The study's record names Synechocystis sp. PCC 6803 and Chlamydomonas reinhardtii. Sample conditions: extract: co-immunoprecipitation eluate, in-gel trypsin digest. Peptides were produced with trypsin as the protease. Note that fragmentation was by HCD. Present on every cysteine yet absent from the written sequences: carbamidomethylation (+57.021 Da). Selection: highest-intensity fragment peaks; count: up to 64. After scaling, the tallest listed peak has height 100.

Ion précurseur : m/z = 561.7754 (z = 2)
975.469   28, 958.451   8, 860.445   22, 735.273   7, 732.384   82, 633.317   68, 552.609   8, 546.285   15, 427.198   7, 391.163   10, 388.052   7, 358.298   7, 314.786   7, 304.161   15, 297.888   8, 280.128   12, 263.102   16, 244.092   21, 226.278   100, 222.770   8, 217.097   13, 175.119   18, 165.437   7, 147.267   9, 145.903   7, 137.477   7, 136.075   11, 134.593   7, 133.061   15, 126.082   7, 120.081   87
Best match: FN[Deamidated]QVSLEER (99%)
Modifications: deamidation on N2; Monoisotopic mass: 1121.5353 Da; Error: +0.8 ppm; Protein match: Uncharacterized protein (CHLRE_01g004450v5, A0A2K3E4Y0); Location: 159-167; Neutral mass: 1121.536 Da
Annotated peaks: 120.081 is imm(F) | 732.384 is y6 | 633.317 is y5 | 975.469 is y8 | 860.445 is y7 | 244.092 is internal N[Deamidated]Q | 175.119 is y1 | 263.102 is b2 | 546.285 is y4 | 304.161 is y2 | 391.163 is b3 | 958.451 is y8-NH3